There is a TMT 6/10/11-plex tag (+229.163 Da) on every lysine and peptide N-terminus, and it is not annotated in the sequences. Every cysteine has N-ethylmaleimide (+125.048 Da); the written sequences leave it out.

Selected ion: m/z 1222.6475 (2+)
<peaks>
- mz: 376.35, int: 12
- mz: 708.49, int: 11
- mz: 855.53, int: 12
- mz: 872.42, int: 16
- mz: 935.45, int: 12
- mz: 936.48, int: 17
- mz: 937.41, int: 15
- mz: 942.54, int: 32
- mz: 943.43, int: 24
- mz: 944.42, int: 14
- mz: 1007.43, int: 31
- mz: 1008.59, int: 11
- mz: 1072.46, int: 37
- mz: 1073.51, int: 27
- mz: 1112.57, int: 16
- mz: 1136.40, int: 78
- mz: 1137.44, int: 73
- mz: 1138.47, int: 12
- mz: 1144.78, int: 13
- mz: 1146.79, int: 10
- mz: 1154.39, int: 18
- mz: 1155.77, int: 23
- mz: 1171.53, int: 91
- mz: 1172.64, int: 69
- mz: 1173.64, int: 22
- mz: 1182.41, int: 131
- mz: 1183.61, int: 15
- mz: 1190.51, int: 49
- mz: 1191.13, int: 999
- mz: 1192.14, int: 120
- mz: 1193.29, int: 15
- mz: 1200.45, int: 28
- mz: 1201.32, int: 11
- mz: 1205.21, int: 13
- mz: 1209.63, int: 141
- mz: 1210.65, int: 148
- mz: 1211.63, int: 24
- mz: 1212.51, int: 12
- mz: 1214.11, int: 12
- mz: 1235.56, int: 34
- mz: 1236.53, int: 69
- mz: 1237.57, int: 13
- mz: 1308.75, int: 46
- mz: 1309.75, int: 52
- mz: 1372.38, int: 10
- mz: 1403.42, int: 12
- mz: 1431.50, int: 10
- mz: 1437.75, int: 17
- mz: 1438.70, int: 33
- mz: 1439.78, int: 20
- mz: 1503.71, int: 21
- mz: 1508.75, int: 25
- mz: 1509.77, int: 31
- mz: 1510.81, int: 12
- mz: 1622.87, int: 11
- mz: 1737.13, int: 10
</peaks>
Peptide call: SMM[Oxidation]NGGLAEVPGLSFNFAK (confidence 0.50) / SM[Oxidation]MNGGLAEVPGLSFNFAK (confidence 0.45)
Protein match: Peroxisomal multifunctional enzyme type 2 (Hsd17b4, P51660)
Annotation for the leading candidate:
y6+	942.54
y6+ isotope	943.43
b8+	1007.43
b8+ isotope	1008.59
y8+	1112.57
b9+	1136.40
y9+	1209.63
b10+	1235.56
y10+	1308.75
y12+	1508.75

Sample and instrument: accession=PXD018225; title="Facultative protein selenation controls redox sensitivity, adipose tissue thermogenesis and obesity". Source organism: Mus musculus. The study developed a mass spectrometric method to detect selenium incorporated into proteins in place of sulfur, focusing on thermogenic adipose tissue in mice. It examined facultative selenocysteine incorporation at cysteine sites such as UCP1 C253 and the effect of dietary selenium supplementation. Enzyme: trypsin. Precursors were fragmented using CID; instrument: LTQ Orbitrap Velos. Fragment tolerance: 0.5 m/z.